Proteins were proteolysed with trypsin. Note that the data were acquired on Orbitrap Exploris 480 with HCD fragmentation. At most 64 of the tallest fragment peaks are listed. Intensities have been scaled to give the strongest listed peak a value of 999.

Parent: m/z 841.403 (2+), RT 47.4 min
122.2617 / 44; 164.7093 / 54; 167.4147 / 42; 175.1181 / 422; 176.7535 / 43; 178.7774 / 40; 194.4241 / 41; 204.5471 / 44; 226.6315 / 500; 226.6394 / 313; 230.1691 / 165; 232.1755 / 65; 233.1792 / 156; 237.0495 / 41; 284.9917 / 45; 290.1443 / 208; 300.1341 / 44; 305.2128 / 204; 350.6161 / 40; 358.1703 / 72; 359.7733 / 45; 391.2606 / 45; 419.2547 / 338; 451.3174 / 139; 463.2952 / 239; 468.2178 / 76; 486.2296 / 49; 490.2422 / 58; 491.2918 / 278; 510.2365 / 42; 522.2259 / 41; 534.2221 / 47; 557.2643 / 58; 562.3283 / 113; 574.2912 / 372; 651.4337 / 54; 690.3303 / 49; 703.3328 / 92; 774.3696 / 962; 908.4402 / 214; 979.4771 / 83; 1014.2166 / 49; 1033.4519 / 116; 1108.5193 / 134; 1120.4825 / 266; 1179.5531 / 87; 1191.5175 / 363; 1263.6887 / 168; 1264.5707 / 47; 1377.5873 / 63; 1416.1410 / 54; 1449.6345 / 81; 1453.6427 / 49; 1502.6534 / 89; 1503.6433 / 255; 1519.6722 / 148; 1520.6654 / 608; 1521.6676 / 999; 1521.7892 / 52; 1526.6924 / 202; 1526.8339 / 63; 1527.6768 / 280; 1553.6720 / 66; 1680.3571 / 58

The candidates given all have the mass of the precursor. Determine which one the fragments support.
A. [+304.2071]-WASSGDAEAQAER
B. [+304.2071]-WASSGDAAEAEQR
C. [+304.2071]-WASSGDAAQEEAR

[+304.2071]-WASSGDAEAQAER, choice A.

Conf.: near certain
Ions assigned:
ion	m/z
y7	774.37
y1	175.12
y5	574.29
y12	1191.52
b1	491.29
y11	1120.48
a1	463.30
b6	908.44
whole tag	305.21
b8	1108.52
y10	1033.45
b2	562.33
y6	703.33
b9	1179.55
b7	979.48
y3-NH3	358.17
y5-NH3	557.26
y4-NH3	486.23